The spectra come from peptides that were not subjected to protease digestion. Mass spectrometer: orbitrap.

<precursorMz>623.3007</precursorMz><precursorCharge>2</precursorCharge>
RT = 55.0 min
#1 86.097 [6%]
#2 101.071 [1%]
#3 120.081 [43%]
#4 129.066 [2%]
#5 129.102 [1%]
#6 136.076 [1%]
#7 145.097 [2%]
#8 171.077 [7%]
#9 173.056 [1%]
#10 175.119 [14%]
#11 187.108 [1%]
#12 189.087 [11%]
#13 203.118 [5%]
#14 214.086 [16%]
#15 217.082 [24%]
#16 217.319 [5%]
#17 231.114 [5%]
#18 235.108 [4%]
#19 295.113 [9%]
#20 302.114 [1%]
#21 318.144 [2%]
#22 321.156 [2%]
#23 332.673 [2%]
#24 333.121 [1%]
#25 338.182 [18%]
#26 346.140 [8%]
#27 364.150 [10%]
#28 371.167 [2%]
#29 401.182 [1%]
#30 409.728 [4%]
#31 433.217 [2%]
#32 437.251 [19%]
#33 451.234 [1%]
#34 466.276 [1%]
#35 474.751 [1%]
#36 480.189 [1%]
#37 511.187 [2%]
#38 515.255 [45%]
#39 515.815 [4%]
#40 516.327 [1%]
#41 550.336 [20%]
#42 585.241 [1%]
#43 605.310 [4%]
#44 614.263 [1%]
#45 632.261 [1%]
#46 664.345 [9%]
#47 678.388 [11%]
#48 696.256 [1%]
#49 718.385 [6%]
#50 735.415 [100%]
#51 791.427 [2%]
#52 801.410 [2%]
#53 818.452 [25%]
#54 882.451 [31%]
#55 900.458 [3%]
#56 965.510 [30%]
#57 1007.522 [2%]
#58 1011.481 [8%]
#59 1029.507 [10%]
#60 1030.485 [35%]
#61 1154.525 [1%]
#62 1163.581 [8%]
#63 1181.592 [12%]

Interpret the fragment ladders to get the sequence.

Precursor m/z = 623.3007, charge = 2+, neutral mass = 1244.587 Da.

The y ions, taken from the C-terminus, build up from water plus a proton (19.018):
y1 175.119: +156.101 = R
y2 338.182: +163.063 = Y
y3 437.251: +99.069 = V
y4 550.336: +113.085 = L/I
y5 678.388: +128.052 = Q
y6 735.415: +57.027 = G
y7 882.451: +147.036 = M(+15.99)
y8 1029.507: +147.056 = F
Spacing between the final y ion and MH+: 216.09 = a gap consistent with C + L/I, or D + T, or E + S

We read the b series from the N-terminus, starting from a proton (1.007):
b2 217.082: +216.075 = a gap consistent with C + L/I, or D + T, or E + S
b3 364.150: +147.068 = F
b4 511.187: +147.037 = M(+15.99)
b6 696.256: +185.069 = a gap consistent with A + N, or G + Q

Result: <gap 216.075>FM[Oxidation]GQLVYR, incomplete where a mass is shown. L = Leu or Ile.

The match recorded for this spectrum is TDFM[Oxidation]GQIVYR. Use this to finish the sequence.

The gap of 216.075 is TD, calculated 216.075.
Whole peptide: calculated 1244.586 Da, measured 1244.587.

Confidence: high, 99%
What each peak is: [(86.097, "immonium L/I"), (101.071, "immonium Q"), (120.081, "immonium F"), (136.076, "immonium Y"), (175.119, "y1"), (189.087, "a2"), (217.082, "b2"), (295.113, "internal-FM[Oxidation]"), (321.156, "y2-NH3"), (333.121, "internal-M[Oxidation]GQ"), (338.182, "y2"), (346.140, "b3-H2O"), (364.150, "b3"), (433.217, "y7-NH3^2+"), (437.251, "y3"), (480.189, "internal-FM[Oxidation]GQ"), (511.187, "b4"), (550.336, "y4"), (678.388, "y5"), (696.256, "b6"), (718.385, "y6-NH3"), (735.415, "y6"), (818.452, "y7-CH4SO"), (882.451, "y7"), (1029.507, "y8")]